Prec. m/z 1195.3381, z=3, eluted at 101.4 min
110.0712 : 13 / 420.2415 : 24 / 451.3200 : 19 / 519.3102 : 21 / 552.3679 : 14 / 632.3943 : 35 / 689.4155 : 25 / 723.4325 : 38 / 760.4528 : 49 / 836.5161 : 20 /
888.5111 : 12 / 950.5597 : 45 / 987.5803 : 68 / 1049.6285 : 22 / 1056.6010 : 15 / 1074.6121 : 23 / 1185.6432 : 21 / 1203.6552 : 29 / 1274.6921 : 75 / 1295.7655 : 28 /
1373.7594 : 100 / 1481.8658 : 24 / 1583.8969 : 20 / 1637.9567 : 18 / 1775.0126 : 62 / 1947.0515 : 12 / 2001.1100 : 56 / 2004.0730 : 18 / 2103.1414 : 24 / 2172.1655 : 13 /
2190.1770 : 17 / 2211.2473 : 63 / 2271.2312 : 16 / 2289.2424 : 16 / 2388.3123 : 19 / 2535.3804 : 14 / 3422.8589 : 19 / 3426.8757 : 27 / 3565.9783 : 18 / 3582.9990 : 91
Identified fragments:
y1: 451.3200
y2: 552.3679
y4: 723.4325
y5: 836.5161
y6: 950.5597
y7: 1049.6285
y9: 1295.7655
y11: 1481.8658
y13: 1637.9567
y14: 1775.0126
y16: 2001.1100
y18: 2211.2473
b1: 420.2415
b2: 519.3102
b3: 632.3943
b4: 689.4155
b5: 760.4528
b6: 888.5111
b7: 987.5803
b8: 1074.6121
b9: 1203.6552
b10: 1274.6921
b11: 1373.7594
b13: 1583.8969
b16: 1947.0515
b17: 2004.0730
b18: 2103.1414
b19: 2190.1770
b20: 2289.2424
b21: 2388.3123
b22: 2535.3804
b8-H2O: 1056.6010
b9-H2O: 1185.6432
b19-H2O: 2172.1655
b20-H2O: 2271.2312
imm. H: 110.0712
Candidate peptides: {"(+304.21)-DVLGAQVSEAVPLPEHGVSVVFVNLGNTK(+304.21)": "99%"}
Formula: C149[13C]14H265N37[15N]4O48
Precursor error: +0.5 ppm
Share of listed intensity explained: 87%
Bond coverage: 25 of 28
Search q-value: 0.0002
Protein match: Methylmalonyl CoA epimerase (Mcee, A0A8I6AMQ5)
Residues whose order the peaks leave open: P12-L13, P14-E15, G26-N27

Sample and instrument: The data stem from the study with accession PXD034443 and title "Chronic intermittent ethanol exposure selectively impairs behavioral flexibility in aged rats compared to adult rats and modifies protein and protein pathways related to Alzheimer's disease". Source organism: Rattus norvegicus. Experimental condition: material: hippocampus; time: young adult (8 weeks old at start); tmt mix: ethanol gavage and water gavage rats; fraction: 7. Protein digestion was performed with trypsin. The mass spectrometer used for acquisition was Q Exactive HF.